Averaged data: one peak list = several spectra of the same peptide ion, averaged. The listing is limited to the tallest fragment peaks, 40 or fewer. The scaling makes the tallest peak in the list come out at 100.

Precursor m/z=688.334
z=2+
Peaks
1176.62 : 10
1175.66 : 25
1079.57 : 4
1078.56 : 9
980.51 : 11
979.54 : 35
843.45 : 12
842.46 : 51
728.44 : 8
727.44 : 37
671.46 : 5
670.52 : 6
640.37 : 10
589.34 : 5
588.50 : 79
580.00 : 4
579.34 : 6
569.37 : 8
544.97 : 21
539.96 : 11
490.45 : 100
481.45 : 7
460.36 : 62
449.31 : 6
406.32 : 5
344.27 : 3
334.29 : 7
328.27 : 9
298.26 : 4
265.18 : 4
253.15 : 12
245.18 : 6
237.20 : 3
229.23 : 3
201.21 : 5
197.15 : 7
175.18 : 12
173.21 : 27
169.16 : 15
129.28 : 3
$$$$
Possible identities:
* SIPVHDSAYGSSR, 99%
Elemental formula: C58H90N18O21; Explained intensity: 73%; Bond coverage: 9 of 12
Matched peaks: 173.21 [a2], 175.18 [y1], 201.21 [b2], 245.18 [y2-NH3], 298.26 [b3], 406.32 [y4], 481.45 [y9-H2O(2+)], 490.45 [y9(2+)], 539.96 [y10(2+)], 569.37 [y5], 579.34 [y11-H2O(2+)], 588.50 [y11(2+)], 640.37 [y6], 727.44 [y7], 728.44 [y7 isotope], 842.46 [y8], 843.45 [y8 isotope], 979.54 [y9], 980.51 [y9 isotope], 1078.56 [y10], 1079.57 [y10 isotope], 1175.66 [y11], 1176.62 [y11 isotope]

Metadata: The specimen is from Zea mays. Peptide fragmentation: HCD. Expect fragment mass errors of up to 0.5 m/z.